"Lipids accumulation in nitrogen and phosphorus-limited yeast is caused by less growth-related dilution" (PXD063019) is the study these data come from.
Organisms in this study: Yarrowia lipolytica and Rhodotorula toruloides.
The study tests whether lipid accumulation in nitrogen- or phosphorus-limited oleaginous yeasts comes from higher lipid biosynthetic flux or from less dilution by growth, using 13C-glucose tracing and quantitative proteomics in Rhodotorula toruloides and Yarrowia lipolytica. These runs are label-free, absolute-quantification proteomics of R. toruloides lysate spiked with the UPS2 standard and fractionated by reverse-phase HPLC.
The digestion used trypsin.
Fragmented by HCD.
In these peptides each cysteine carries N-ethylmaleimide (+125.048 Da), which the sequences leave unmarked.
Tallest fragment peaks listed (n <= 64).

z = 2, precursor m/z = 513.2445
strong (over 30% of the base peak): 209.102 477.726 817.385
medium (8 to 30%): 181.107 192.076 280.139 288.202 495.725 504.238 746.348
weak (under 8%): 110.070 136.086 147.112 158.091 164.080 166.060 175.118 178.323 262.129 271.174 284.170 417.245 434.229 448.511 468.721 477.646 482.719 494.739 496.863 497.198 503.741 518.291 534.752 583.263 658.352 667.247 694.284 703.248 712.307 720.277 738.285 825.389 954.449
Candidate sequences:
#1 AHACTEIR: high, 99%
PTMs: only the fixed ones
Molecular formula: C42H68N14O14S
Error: -1.5 ppm
Backbone bonds with an ion: 7 of 7
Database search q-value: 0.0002
What each peak is: 110.07: immonium H, 158.09: y1-NH3, 175.12: y1, 181.11: a2, 209.10: b2, 262.13: b3-H2O, 271.17: y2-NH3, 280.14: b3, 288.20: y2, 417.25: y3, 468.72: y7-H2O^2, 477.73: y7^2, 504.24: precursor-H2O^2, 518.29: y4, 720.28: b6-H2O, 738.29: b6, 746.35: y5, 817.39: y6, 954.45: y7